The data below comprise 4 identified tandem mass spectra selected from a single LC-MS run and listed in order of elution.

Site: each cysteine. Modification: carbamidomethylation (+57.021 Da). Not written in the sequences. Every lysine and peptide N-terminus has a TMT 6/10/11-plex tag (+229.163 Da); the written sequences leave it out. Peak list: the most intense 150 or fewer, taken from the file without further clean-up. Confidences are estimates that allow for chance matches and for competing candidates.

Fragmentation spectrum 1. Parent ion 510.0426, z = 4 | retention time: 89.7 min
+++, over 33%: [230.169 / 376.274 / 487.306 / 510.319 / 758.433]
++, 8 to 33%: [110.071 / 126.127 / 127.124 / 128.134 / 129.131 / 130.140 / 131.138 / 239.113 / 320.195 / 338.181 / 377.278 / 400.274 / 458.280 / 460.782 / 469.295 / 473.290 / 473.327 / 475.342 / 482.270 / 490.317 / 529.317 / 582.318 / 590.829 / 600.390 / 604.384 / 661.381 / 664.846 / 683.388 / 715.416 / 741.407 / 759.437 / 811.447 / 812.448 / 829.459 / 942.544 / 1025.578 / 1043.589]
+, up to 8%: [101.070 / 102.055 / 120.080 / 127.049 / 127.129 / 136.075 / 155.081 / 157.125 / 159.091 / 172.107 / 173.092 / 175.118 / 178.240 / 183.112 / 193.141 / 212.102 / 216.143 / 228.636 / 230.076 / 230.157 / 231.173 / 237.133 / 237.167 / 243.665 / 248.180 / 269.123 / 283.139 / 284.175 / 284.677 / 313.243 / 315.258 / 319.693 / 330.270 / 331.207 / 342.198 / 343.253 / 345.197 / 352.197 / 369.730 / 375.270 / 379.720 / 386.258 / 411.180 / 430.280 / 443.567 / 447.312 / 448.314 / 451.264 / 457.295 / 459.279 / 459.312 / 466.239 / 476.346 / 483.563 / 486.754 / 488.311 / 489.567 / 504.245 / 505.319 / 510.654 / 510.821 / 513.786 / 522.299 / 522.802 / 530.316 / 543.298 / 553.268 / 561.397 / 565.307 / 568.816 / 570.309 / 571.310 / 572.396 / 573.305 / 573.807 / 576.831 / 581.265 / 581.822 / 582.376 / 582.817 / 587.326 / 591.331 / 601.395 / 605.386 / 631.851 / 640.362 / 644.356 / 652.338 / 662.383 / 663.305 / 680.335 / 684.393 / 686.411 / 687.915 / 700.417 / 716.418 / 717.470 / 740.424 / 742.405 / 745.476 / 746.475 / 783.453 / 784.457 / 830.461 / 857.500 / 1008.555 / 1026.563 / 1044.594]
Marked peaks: 376.274 (y1); 490.317 (y2); 661.381 (y5); 758.433 (y6); 379.720 (y6²⁺); 857.500 (y7); 343.253 (b1); 400.274 (b2); 487.306 (b3); 600.390 (b4); 715.416 (b5); 829.459 (b6); 942.544 (b7); 1043.589 (b8); 590.829 (b9²⁺); 640.362 (b10²⁺); 473.290 (y2-NH3); 644.356 (y5-NH3); 741.407 (y6-NH3); 469.295 (b3-H2O); 582.376 (b4-H2O); 811.447 (b6-H2O); 1025.578 (b8-H2O); 1026.563 (b8-NH3); 581.822 (b9-H2O²⁺); 582.318 (b9-NH3²⁺); 631.851 (b10-NH3²⁺); 315.258 (a1); 459.312 (a3); 572.396 (a4); 155.081 (int(PG)); 212.102 (int(PGG)); 230.076 (int(DN)); 237.133 (int(HV)); 239.113 (int(TH)); 269.123 (int(PGGG)); 338.181 (int(THV)); 352.197 (int(ITH)); 451.264 (int(ITHV)); 466.239 (int(NITH)); 110.071 (imm H); 230.169 (tag ion); 126.127 (reporter); 127.124 (reporter); 127.129 (reporter); 128.134 (reporter); 129.131 (reporter); 130.140 (reporter); 131.138 (reporter); 231.173 (tag ion+i); 377.278 (y1+i); 488.311 (b3+i); 582.817 (b9-NH3²⁺+i); 591.331 (b9²⁺+i); 601.395 (b4+i); 662.383 (y5+i); 716.418 (b5+i); 742.405 (y6-NH3+i); 759.437 (y6+i); 812.448 (b6-H2O+i); 830.461 (b6+i); 1044.594 (b8+i)
First choice: IGSLDNITHVPGGGNK
Probability: 99%
Alternatives: -
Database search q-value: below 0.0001
Protein match: Microtubule-associated protein (MAPT, A0ABI7XG37)
Stretches of unproven order: none

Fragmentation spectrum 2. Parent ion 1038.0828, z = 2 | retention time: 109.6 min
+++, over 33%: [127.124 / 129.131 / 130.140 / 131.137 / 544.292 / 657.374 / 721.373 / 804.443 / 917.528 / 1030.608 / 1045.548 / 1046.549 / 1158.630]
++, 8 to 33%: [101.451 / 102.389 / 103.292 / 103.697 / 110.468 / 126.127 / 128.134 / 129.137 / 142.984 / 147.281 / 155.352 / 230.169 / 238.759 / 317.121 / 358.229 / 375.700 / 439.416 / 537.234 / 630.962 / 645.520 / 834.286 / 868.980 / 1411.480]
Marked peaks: 721.373 (y6); 1045.548 (y10); 1158.630 (y11); 358.229 (b1); 544.292 (b3); 657.374 (b4); 804.443 (b5); 917.528 (b6); 1030.608 (b7); 230.169 (tag ion); 126.127 (reporter); 127.124 (reporter); 128.134 (reporter); 129.131 (reporter); 129.137 (reporter); 130.140 (reporter); 131.137 (reporter); 1046.549 (y10+i)
First choice: QGEIFLLPAGVPHSPQR
Probability: 90%
Alternatives: -
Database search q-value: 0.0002
Protein match: 3-hydroxyanthranilate 3,4-dioxygenase (HAAO, A0ABI7XLV2)
Stretches of unproven order: G2-E3, P8-V11, P12-R17

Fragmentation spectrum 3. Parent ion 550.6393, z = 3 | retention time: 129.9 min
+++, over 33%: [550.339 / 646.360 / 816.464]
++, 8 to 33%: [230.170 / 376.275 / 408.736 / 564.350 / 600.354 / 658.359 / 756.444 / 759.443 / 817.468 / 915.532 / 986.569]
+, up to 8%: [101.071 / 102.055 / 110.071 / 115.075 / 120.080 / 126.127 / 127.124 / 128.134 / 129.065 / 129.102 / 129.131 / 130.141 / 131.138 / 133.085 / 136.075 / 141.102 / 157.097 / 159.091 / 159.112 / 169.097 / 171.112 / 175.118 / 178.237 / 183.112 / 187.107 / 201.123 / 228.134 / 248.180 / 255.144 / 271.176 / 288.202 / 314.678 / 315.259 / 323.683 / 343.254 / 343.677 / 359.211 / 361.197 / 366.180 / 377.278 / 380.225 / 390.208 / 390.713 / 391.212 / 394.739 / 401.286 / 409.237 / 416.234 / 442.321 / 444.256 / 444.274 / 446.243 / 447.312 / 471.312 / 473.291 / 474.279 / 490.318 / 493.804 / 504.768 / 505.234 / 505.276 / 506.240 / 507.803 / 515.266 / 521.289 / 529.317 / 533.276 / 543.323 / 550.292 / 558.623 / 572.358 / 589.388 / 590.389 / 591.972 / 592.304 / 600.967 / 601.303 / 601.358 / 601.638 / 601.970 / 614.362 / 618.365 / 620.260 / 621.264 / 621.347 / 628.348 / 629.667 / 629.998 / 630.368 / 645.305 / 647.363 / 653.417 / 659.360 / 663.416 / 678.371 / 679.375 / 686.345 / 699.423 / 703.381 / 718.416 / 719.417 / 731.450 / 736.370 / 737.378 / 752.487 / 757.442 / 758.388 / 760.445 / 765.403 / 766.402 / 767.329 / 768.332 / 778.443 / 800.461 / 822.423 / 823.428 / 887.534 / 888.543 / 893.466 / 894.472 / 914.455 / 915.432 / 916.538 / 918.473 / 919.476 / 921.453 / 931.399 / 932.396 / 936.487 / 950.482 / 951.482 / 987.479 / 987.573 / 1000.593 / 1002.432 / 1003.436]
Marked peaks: 175.118 (y1); 288.202 (y2); 401.286 (y3); 564.350 (y4); 663.416 (y5); 778.443 (y6); 893.466 (y7); 343.254 (b1); 529.317 (b3); 658.359 (b4); 987.479 (b7); 271.176 (y2-NH3); 315.259 (a1); 630.368 (a4); 102.055 (imm E); 136.075 (imm Y); 230.170 (tag ion); 126.127 (reporter); 127.124 (reporter); 128.134 (reporter); 129.131 (reporter); 130.141 (reporter); 131.138 (reporter); 659.360 (b4+i); 894.472 (y7+i)
First choice: LGEEVDDVYLIR
Probability: 90%
Alternatives: -
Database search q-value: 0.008
Protein match: G-rich RNA sequence binding factor 1 (GRSF1, A0ABI7X7B1)
Stretches of unproven order: G2-E3
Probable co-eluting peptide: IQEVGAGSGFLWR (3+, m/z 550.31): 361.197 (y2); 471.312 (b2); 474.279 (y3); 600.354 (b3); 621.347 (y4); 678.371 (y5); 699.423 (b4); 756.444 (b5); 765.403 (y6); 822.423 (y7); 950.482 (y9)

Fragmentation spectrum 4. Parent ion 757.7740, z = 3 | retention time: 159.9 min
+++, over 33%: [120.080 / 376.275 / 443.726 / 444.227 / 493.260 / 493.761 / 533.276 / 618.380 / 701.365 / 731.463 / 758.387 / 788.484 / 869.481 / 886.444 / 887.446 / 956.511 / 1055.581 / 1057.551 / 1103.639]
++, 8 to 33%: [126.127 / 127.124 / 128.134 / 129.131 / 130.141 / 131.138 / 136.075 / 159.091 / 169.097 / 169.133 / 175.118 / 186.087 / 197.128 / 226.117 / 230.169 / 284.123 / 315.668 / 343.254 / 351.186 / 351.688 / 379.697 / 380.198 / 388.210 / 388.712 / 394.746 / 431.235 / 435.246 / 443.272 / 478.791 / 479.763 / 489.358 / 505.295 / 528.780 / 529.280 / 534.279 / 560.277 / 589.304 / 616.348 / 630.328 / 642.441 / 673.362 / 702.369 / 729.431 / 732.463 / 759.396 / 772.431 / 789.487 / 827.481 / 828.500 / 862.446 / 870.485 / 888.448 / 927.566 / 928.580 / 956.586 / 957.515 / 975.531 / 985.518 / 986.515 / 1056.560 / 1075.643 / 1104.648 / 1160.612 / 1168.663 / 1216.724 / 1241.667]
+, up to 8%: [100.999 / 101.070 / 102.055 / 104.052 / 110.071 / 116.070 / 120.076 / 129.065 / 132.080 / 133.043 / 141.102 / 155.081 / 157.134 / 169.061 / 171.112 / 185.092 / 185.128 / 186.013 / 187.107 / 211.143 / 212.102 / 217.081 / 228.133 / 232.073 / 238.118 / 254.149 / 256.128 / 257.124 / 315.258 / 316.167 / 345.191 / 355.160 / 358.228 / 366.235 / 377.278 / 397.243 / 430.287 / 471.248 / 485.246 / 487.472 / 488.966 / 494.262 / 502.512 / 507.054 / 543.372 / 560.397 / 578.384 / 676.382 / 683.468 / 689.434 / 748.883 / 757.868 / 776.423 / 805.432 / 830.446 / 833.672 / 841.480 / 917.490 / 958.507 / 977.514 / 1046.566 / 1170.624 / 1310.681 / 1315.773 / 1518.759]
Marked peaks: 175.118 (y1); 431.235 (y4); 560.277 (y5); 673.362 (y6); 772.431 (y7); 869.481 (y8); 435.246 (y8²⁺); 956.511 (y9); 1055.581 (y10); 1168.663 (y11); 358.228 (b1); 505.295 (b2); 618.380 (b3); 731.463 (b4); 788.484 (b5); 1103.639 (b8); 1216.724 (b9); 1075.643 (a8); 226.117 (int(GPA)); 257.124 (int(ANA)); 316.167 (int(PAF)); 397.243 (int(LVSP)); 101.070 (imm Q); 102.055 (imm E); 120.080 (imm F); 230.169 (tag ion); 126.127 (reporter); 127.124 (reporter); 128.134 (reporter); 129.131 (reporter); 130.141 (reporter); 131.138 (reporter); 732.463 (b4+i); 789.487 (b5+i); 870.485 (y8+i); 957.515 (y9+i); 1104.648 (b8+i)
First choice: QFLLGPAFLVSPVLEANAR
Probability: 99%
Alternatives: -
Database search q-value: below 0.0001
Protein match: P-type domain-containing protein (MGAM, A0ABI7Z024)
Stretches of unproven order: P6-F8, A16-A18

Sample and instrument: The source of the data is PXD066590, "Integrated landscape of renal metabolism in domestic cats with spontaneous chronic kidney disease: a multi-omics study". The sample was prepared from Felis catus. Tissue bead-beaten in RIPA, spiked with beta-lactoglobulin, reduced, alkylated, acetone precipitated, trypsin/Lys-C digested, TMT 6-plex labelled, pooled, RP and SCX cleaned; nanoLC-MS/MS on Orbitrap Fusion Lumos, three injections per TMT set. Conditions of this sample: material: kidney cortex. Cleaved with trypsin. The measurements were made on Orbitrap Fusion Lumos.